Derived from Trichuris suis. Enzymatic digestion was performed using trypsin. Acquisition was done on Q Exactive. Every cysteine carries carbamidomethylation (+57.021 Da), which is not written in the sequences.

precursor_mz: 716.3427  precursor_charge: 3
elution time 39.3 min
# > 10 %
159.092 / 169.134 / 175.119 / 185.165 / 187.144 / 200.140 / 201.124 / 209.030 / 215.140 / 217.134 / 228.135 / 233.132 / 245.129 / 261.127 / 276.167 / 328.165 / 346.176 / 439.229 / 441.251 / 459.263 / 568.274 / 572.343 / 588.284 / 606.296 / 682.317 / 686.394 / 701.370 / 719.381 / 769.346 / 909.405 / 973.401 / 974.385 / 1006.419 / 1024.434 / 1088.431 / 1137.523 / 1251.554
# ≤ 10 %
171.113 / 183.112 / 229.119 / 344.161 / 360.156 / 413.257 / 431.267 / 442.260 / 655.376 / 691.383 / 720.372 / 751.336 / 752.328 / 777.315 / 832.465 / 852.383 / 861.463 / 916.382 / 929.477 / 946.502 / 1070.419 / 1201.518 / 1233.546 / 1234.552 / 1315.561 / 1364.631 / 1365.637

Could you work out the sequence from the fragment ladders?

The neutral mass is 2146.006 Da for the 3+ precursor at m/z 716.3427.

y series, C-terminal end first, starting from the mass of water plus a proton (19.018):
y1 175.119: +156.101 = R
y2 276.167: +101.048 = T
y3 439.229: +163.062 = Y
y4 568.274: +129.045 = E
y5 682.317: +114.043 = N
y6 769.346: +87.029 = S
y7 916.382: +147.036 = M(+15.99)
y8 973.401: +57.019 = G
y9 1088.431: +115.030 = D
y10 1201.518: +113.087 = L/I
y11 1315.561: +114.043 = N
Gap between the last y ion and the whole peptide (MH+): 831.45 = a gap, not read here

b-ion ladder, read starting at the N-terminus, from a single proton (1.007):
b2 261.127: +260.120 = a gap, perhaps L/I + M(+15.99), or P + Y
b 606.296: +345.169 = a gap, not read here
b 719.381: +113.085 = L/I
b 832.465: +113.084 = L/I
b 946.502: +114.037 = N

That gives [260.120][345.169]LLNLDGM(+15.99)SNEYTR; these steps do not settle the rest. L is written for L/I.

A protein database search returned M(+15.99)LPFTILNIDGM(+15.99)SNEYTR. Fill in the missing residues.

260.120 Da is M(+15.99)L, whose residues add up to 260.119.
345.169 Da is PFT, whose residues add up to 345.169.
Calculated mass 2146.007 Da; observed 2146.006 Da.

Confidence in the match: 0.99
Ion assignments: 175.119 = y1; 187.144 = internal TI-28; 200.140 = internal LN-28; 201.124 = internal ID-28; 215.140 = internal TI; 217.134 = internal PF-28; 228.135 = internal LN; 229.119 = internal ID; 233.132 = a2; 245.129 = internal PF; 261.127 = b2; 276.167 = y2; 328.165 = internal PFT-18; 346.176 = internal PFT; 439.229 = y3; 441.251 = b4-64; 459.263 = internal LPFT; 568.274 = y4; 572.343 = internal PFTIL; 588.284 = b5-18; 606.296 = b5; 682.317 = y5; 691.383 = a6; 701.370 = b6-18; 719.381 = b6; 751.336 = y6-18; 752.328 = y6-17; 769.346 = y6; 832.465 = b7; 852.383 = y7-64; 909.405 = y8-64; 916.382 = y7; 929.477 = b8-17; 946.502 = b8; 973.401 = y8; 1024.434 = y9-64; 1070.419 = y9-18; 1088.431 = y9; 1137.523 = y10-64; 1201.518 = y10; 1251.554 = y11-64; 1315.561 = y11